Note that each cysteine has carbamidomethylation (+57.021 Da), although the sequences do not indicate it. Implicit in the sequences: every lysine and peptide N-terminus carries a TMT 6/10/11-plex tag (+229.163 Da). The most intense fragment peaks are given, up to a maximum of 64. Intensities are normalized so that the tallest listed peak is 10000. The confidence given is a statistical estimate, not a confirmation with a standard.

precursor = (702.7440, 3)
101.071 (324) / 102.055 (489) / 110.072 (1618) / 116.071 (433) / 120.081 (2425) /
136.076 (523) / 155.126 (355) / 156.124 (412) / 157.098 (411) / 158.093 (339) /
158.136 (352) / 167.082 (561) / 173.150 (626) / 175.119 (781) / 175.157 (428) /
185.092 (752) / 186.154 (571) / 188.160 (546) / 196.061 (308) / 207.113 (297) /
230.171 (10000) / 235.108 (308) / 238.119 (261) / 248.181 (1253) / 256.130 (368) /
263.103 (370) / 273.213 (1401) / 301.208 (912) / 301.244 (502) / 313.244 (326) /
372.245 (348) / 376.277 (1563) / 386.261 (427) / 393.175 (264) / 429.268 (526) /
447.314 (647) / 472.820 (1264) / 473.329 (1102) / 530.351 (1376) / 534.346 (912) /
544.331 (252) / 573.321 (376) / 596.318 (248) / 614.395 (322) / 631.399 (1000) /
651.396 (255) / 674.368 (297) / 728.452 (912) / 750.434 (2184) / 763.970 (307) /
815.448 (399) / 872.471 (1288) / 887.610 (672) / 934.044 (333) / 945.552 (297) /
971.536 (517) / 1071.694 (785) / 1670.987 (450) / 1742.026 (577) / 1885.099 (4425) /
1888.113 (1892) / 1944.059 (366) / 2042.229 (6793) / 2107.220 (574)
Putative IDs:
1. AAGSGELGVTM(+15.99)KGPK: firm, 99%
Modified residues: oxidation on M11; Bond coverage: 11 of 14; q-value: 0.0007; Taxon: Homo sapiens; Neutral mass: 2105.210 Da
Labelled peaks:
immonium E: 102.06
intact tag: 230.17
a1: 273.21
b1: 301.21
b2: 372.25
y1: 376.28
b3: 429.27
y2: 473.33
y3: 530.35
b5: 573.32
b7: 815.45
b8: 872.47
y4: 887.61
b9: 971.54
y6-CH4SO: 1071.69
y13-CH4SO: 1670.99
y14-CH4SO: 1742.03

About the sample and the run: Sample source (organism): Homo sapiens. Digestion of the proteins employed trypsin. Mass spectrometer used: Q Exactive HF-X. Note that fragments of known charge are reported as if singly charged.